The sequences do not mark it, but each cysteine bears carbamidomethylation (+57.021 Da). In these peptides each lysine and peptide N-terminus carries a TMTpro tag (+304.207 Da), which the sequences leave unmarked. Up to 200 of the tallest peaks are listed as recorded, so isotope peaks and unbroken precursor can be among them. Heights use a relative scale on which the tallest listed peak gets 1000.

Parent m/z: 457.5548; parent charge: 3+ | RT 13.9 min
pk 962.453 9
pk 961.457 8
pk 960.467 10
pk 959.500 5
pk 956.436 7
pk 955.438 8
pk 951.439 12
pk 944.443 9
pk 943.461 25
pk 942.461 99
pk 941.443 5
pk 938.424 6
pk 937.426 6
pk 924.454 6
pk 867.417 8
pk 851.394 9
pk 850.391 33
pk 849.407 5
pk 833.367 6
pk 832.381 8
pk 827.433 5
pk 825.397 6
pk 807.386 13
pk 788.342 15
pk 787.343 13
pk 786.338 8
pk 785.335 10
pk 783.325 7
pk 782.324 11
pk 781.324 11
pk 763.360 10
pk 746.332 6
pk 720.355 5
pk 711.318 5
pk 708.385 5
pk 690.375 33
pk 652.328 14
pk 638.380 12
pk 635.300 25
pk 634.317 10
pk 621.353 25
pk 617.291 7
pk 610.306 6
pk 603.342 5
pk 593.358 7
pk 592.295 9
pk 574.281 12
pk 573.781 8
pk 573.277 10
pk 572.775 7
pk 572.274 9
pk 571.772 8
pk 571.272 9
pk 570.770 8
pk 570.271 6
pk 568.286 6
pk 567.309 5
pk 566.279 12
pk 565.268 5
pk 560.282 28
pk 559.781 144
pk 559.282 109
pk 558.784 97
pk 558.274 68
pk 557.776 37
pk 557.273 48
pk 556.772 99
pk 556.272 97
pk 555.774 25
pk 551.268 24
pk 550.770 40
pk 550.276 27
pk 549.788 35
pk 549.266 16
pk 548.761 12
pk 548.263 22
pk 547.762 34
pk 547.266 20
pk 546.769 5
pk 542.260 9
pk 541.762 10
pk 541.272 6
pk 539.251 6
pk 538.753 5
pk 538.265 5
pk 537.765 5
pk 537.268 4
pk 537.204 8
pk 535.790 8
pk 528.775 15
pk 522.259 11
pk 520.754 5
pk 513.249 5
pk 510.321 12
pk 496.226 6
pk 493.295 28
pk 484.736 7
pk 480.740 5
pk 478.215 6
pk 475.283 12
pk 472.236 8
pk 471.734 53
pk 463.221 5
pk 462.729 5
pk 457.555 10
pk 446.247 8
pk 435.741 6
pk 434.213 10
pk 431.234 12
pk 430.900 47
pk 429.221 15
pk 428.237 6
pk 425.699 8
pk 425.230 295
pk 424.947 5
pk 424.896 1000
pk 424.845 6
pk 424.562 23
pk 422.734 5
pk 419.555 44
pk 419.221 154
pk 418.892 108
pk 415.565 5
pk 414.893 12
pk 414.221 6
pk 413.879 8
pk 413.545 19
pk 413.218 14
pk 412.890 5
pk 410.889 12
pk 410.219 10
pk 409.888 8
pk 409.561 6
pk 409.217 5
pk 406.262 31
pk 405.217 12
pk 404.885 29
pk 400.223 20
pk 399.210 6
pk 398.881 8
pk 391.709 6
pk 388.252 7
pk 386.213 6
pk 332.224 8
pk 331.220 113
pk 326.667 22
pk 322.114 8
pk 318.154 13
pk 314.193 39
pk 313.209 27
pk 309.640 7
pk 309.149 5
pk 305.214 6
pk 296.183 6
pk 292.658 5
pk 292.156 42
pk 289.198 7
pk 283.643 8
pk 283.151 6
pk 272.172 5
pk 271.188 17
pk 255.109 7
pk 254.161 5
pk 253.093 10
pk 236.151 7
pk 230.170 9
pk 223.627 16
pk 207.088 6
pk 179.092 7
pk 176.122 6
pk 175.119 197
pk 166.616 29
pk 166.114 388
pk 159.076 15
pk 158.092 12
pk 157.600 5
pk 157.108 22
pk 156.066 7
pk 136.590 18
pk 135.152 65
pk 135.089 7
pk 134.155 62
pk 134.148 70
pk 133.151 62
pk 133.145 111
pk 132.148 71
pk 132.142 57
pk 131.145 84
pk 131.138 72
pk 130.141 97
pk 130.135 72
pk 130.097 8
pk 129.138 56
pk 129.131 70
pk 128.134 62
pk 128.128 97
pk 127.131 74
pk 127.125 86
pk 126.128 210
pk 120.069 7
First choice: TSQS[+79.9663]HDRR
Reliability: 0.99
Could also be: n/a
Error: +0.1 ppm | Matched intensity: 64% | Bond coverage: 7 of 7 | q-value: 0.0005 | From protein: Zinc finger CCCH domain-containing protein 13 (ZC3H13, Q5T200) | Position in protein: 406-413 | Precursor neutral mass: 1369.643 Da | Stretches of unproven order: none
Ion assignments:
| m/z | ion |
|---|---|
| 126.128 | reporter ion |
| 127.125 | reporter ion |
| 127.131 | reporter ion |
| 128.128 | reporter ion |
| 128.134 | reporter ion |
| 129.131 | reporter ion |
| 129.138 | reporter ion |
| 130.135 | reporter ion |
| 130.141 | reporter ion |
| 131.138 | reporter ion |
| 131.145 | reporter ion |
| 132.142 | reporter ion |
| 132.148 | reporter ion |
| 133.145 | reporter ion |
| 133.151 | reporter ion |
| 134.148 | reporter ion |
| 134.155 | reporter ion |
| 135.152 | reporter ion |
| 157.108 | y1-H2O |
| 157.600 | y2-NH3++ |
| 158.092 | y1-NH3 |
| 166.114 | y2++ |
| 166.616 | y2++ iso1 |
| 175.119 | y1 |
| 176.122 | y1 iso1 |
| 223.627 | y3++ |
| 253.093 | int. HD |
| 283.151 | y4-H2O++ |
| 283.643 | y4-NH3++ |
| 292.156 | y4++ |
| 292.658 | y4++ iso1 |
| 305.214 | cleaved tag |
| 313.209 | y2-H2O |
| 314.193 | y2-NH3 |
| 326.667 | y5-H3PO4++ |
| 331.220 | y2 |
| 332.224 | y2 iso1 |
| 406.262 | b1 |
| 424.896 | precursor-H3PO4+++ |
| 425.230 | precursor-H3PO4+++ iso1 |
| 428.237 | y3-H2O |
| 429.221 | y3-NH3 |
| 434.213 | y7-H3PO4++ |
| 446.247 | y3 |
| 457.555 | precursor+++ |
| 471.734 | b6-H3PO4++ |
| 472.236 | b6-H3PO4++ iso1 |
| 475.283 | b2-H2O |
| 493.295 | b2 |
| 549.788 | b7-H3PO4++ |
| 566.279 | y4-NH3 |
| 593.358 | a3 |
| 603.342 | b3-H2O |
| 621.353 | b3 |
| 652.328 | y5-H3PO4 |
| 690.375 | b4-H3PO4 |
| 827.433 | b5-H3PO4 |
| 867.417 | y7-H3PO4 |
| 942.461 | b6-H3PO4 |
| 943.461 | b6-H3PO4 iso1 |

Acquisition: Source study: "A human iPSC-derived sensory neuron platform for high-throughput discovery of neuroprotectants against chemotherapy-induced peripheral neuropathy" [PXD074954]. organism=Homo sapiens. Recorded for this sample: run type: fraction series; extract: Fe-NTA phosphopeptide enrichment; fraction: 19. Digestion protease: trypsin. Fragmentation was carried out by HCD, with Orbitrap Ascend as the instrument.